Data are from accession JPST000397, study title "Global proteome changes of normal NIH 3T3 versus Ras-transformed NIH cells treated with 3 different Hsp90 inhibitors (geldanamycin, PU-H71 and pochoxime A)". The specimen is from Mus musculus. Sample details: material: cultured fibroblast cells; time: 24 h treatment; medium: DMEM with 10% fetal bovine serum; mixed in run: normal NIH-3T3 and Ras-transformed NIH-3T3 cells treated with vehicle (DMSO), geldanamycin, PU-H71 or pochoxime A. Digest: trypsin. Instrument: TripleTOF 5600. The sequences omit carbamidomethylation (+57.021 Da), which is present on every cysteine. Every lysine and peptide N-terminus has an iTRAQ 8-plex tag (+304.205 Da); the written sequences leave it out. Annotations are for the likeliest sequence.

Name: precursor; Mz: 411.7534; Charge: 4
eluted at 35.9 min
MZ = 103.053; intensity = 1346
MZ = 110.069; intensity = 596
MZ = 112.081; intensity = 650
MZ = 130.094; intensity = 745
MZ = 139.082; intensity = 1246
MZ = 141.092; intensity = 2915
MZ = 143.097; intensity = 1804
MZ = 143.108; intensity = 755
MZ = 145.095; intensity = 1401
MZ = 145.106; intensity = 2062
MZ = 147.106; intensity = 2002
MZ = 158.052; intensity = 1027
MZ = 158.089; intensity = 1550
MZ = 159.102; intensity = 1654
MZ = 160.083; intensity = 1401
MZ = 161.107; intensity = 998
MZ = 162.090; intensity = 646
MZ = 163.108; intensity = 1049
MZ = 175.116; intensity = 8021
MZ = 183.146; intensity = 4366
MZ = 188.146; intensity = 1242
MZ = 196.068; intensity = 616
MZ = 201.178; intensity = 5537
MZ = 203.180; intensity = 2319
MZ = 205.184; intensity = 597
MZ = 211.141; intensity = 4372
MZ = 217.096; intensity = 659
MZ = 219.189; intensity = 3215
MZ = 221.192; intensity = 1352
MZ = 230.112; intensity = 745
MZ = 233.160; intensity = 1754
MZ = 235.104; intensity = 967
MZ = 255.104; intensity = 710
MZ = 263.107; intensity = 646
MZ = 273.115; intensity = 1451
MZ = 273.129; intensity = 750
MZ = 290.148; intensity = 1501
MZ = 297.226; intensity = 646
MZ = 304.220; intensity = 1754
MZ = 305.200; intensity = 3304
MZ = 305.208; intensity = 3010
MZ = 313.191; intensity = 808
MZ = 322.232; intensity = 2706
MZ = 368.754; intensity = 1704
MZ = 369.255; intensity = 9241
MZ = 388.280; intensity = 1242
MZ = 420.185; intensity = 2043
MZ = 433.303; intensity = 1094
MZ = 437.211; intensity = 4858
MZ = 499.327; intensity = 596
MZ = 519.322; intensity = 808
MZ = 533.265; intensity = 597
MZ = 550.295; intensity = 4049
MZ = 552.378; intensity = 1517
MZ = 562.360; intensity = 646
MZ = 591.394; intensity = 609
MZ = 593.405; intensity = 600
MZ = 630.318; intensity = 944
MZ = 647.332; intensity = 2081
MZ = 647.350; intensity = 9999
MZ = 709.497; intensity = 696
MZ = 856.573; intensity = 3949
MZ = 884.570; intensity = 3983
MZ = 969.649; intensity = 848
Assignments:
m/z 647.35: y5
m/z 369.26: b1^2
m/z 175.12: y1
m/z 437.21: y3
m/z 550.30: y4
m/z 884.57: b2
m/z 856.57: a2
m/z 305.21: cleaved tag
m/z 420.19: y3-NH3
m/z 158.09: y1-NH3
m/z 290.15: y2
m/z 273.12: y2-NH3
m/z 630.32: y5-NH3
m/z 969.65: a3
m/z 709.50: a1
m/z 533.27: y4-NH3
m/z 499.33: b3^2
Possible identities: {"KFLPLFDR": 0.99}
Modified residues: only the fixed ones
Chemical formula: C65[13C]14H126N18[15N]2O17
Theoretical neutral mass: 1643.0020 Da
Share of listed intensity explained: 44%
Protein's organism: Mus musculus